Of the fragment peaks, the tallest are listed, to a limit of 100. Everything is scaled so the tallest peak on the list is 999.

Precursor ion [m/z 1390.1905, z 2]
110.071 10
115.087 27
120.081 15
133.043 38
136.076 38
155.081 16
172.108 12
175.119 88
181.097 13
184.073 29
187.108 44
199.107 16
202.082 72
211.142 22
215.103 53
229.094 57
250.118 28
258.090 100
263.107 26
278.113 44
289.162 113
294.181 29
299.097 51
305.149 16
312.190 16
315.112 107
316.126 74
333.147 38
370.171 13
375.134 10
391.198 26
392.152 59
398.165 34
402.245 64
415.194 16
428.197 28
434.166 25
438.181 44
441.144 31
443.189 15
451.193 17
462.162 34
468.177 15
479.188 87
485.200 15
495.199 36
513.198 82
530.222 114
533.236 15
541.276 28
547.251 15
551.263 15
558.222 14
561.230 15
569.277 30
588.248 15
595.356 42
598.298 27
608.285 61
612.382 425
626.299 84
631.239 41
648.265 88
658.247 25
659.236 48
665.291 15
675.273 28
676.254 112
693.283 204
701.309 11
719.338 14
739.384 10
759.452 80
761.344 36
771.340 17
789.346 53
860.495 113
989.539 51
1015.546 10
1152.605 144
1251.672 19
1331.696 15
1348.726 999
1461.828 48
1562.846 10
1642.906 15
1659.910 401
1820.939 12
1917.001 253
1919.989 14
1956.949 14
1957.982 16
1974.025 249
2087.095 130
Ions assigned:
- y11+, 1348.726
- y5+, 612.382
- y14+, 1659.910
- y16+, 1917.001
- y17+, 1974.025
- b6+, 693.283
- y9+, 1152.605
- y18+, 2087.095
- b5+, 530.222
- y2+, 289.162
- y7+, 860.495
- b6-NH3+, 676.254
- internal GPC(+57.02), 315.112
- internal PC(+57.02), 258.090
- y1+, 175.119
- internal SNNY, 479.188
- b5-NH3+, 513.198
- y6+, 759.452
- internal SNN, 316.126
- internal SN, 202.082
- y3+, 402.245
- internal NN, 229.094
- b7-NH3+, 789.346
- b2+, 215.103
- y8+, 989.539
- internal NY, 278.113
- a2+, 187.108
- y5-NH3+, 595.356
- immonium Y, 136.076
- immonium C(cam), 133.043
- b4-H2O+, 398.165
- internal PC(+57.02)PTL, 569.277
- internal SN-H2O, 184.073
- internal PTL-H2O, 294.181
- internal NY-CO, 250.118
- internal IGPC(+57.02), 428.197
- b6-H2O+, 675.273
- internal NYI, 391.198
- internal LP, 211.142
- y10+, 1251.672
- internal VSNN, 415.194
- internal PTL, 312.190
- internal PT, 199.107
- internal GP, 155.081
- y11-NH3+, 1331.696
- immonium F, 120.081
- a6+, 665.291
- internal PT-H2O, 181.097
- y13+, 1562.846
Sequence: DVSNNYIGPC(+57.02)PTLPVYETFPLLNR
Confidence in the match: 0.99
Formula: C126H191N31O38S; Mass error: -0.8 ppm; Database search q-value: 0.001; Precursor neutral mass: 2778.366 Da; Order not shown by the fragments: D1-V2, S3-N5, P9-C10, T12-L13, P20-L21

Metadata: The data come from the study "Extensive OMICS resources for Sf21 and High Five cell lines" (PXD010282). Organisms in this study: Spodoptera frugiperda and Trichoplusia ni. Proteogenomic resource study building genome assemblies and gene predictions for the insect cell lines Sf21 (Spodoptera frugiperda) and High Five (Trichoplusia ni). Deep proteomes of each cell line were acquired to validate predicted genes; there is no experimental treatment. Sample conditions: strain: Sf21; material: cells; extract: tryptic peptides, high pH reversed-phase prefractionated; method: MaxQuant Andromeda peak list, HCD FTMS. Enzymatic digestion was performed using trypsin. The peak lists were processed by MaxQuant, which moves fragments of known charge to their 1+ m/z.